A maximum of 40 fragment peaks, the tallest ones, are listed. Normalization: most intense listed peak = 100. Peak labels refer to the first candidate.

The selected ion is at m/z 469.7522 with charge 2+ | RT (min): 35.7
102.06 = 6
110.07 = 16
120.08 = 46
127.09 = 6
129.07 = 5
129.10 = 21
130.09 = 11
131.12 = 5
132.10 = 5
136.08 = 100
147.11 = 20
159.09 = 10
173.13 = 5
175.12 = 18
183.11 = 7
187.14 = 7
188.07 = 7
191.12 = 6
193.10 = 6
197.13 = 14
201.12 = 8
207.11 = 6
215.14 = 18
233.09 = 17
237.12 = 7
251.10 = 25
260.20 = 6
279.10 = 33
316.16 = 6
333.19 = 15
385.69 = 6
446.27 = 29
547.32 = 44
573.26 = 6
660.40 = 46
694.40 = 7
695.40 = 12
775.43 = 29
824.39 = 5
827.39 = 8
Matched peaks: y1 +R = 175.12; y3 +SA = 333.19; y4 +I = 446.27; y5 +T = 547.32; y6 +L = 660.40; y7 +D = 775.43; b2 +YD = 279.10; y3-NH3 = 316.16; a2 = 251.10; int(IS-CO) = 173.13; int(IS-H2O) = 183.11; int(LT-CO) = 187.14; int(LT-H2O) = 197.13; int(IS) = 201.12; int(LT) = 215.14; imm Y = 136.08
Ranked matches: {"YDLTISAR": "confident"}
Modifications: none | Formula: C41H67N11O14 | Theoretical neutral mass: 937.4869 Da | Matched intensity: 62% | Cleavages seen: 6 of 7 | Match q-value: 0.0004 | Protein: Uncharacterized protein LOC116288135 isoform X1 (LOC116288135, A0A6P8H2V5)

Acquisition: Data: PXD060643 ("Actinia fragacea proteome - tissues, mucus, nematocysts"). The specimen is from Actinia fragacea. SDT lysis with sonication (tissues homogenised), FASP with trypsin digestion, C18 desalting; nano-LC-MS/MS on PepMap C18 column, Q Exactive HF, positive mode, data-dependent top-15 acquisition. Conditions of this sample: extract: SDT buffer protein extract, trypsin digest. Protease: trypsin. The measurements used Q Exactive HF as the mass spectrometer and HCD for fragmentation.